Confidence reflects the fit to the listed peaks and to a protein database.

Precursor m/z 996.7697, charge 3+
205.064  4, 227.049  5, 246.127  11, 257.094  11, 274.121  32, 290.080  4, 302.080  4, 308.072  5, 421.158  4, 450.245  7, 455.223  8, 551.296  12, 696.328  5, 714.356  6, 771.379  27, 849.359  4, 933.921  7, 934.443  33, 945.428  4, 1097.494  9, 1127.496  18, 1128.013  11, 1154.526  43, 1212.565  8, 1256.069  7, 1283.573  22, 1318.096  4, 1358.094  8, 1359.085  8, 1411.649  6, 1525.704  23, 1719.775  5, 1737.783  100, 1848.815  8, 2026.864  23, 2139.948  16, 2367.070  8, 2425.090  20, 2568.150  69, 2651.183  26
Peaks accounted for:
y4	450.245
y5 +T	551.296
y6 +Y	714.356
y7 +G	771.379
y8 +Y	934.443
y9 +Y	1097.494
y10 +G	1154.526
y11 +E	1283.573
y12 +K	1411.649
y13 +N	1525.704
y15 +PN(deam)	1737.783
y16++ +E	933.921
y17 +C(cam)	2026.864
y18 +L	2139.948
y19++ +N	1127.496
y20 +L	2367.070
y21++ +G	1212.565
y22++ +S	1256.069
y23 +G	2568.150
y24++ +M(ox)	1358.094
b2 +LC(cam)	274.121
b3 +M(ox)	421.158
b8	849.359
y15-H2O	1719.775
y16-H2O	1848.815
y24-CH4SO	2651.183
b9-NH3	945.428
a2	246.127
internal M(ox)G	205.064
internal C(cam)E	290.080
internal C(cam)M(ox)	308.072
internal PN(deam)NK	455.223
Interpretation: LC(cam)M(ox)GSGLNLC(cam)EPN(deam)NKEGYYGYTGAFR (probable, 85%) or LC(cam)M(ox)GSGLNLC(cam)EPNN(deam)KEGYYGYTGAFR (outside chance, 10%)
The doubt is over which residue is modified.
Modifications: carbamidomethylation on C2, oxidation on M3, carbamidomethylation on C10 and deamidation on N13 | Monoisotopic mass: 2987.2888 Da | Share of listed intensity explained: 89% | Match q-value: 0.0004 | Protein's organism: Homo sapiens | Observed mass: 2987.287 Da | Residues the ladder does not order: L1-C2, P12-N13, G23-R26

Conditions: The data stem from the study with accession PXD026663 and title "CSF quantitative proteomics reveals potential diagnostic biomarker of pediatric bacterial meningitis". Sampled organism(s): Homo sapiens. Sample conditions: material: cerebrospinal fluid. Digest: trypsin. Data acquired on Q Exactive. Note that fragments of known charge are reported as if singly charged.